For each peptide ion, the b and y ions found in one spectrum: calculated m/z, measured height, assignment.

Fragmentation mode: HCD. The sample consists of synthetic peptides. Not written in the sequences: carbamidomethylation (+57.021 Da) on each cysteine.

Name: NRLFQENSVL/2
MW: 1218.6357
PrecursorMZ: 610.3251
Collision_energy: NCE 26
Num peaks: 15
132.102 13 y1
231.170 23 y2
271.151 8 b2
318.202 4 y3
384.235 7 b3
394.706 5 b6^2
451.728 15 b7^2
495.244 87 b8^2
531.304 27 b4
544.778 7 b9^2
659.362 28 b5
788.405 29 b6
902.448 21 b7
989.480 100 b8
1088.548 26 b9

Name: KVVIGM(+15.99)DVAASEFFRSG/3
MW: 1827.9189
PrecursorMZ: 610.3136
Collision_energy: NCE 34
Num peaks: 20
163.071 21 y2
228.171 13 b2
307.158 7 y5^2
319.172 22 y3
327.239 33 b3
380.207 13 b7^2
429.741 7 b8^2
440.323 33 b4
465.260 6 b9^2
466.241 51 y4
544.294 5 b11^2
613.309 100 y5
644.380 7 b6
742.352 44 y6
759.407 68 b7
829.384 63 y7
858.475 28 b8
900.421 43 y8
929.512 18 b9
971.458 47 y9

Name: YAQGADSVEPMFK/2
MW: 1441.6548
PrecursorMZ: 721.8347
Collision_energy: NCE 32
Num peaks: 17
147.113 12 y1
235.108 24 b2
294.181 23 y2
363.166 12 b3
420.188 4 b4
425.222 5 y3
491.225 1 b5
522.274 100 y4
604.784 2 y11^2
651.317 20 y5
750.385 10 y6
837.417 23 y7
952.444 26 y8
1023.482 12 y9
1080.503 49 y10
1208.562 5 y11
1279.599 4 y12

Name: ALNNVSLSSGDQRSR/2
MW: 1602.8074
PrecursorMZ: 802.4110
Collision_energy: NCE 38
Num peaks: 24
175.119 32 y1
185.128 44 b2
262.151 22 y2
299.171 37 b3
413.214 60 b4
418.252 8 y3
446.715 4 y8^2
503.257 5 y9^2
512.283 25 b5
546.311 100 y4
546.773 21 y10^2
596.307 19 y11^2
599.315 7 b6
653.329 17 y12^2
671.839 4 b13^2
710.350 27 y13^2
718.359 7 y6
766.892 12 y14^2
805.391 7 y7
892.423 13 y8
1005.507 7 y9
1058.511 9 b11
1092.539 28 y10
1342.671 4 b13

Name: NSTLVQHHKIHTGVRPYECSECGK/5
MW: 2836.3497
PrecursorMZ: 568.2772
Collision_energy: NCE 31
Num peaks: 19
147.113 38 y1
202.082 70 b2
204.134 25 y2
364.165 47 y3
370.639 16 y6^2
493.208 27 y4
514.894 11 y13^3
560.580 44 y14^3
580.240 33 y5
640.973 36 y16^3
686.660 70 y17^3
692.803 17 y11^2
721.314 70 y12^2
732.346 100 y18^3
771.837 98 y13^2
775.032 28 y19^3
808.055 86 y20^3
840.367 52 y14^2
896.909 41 y15^2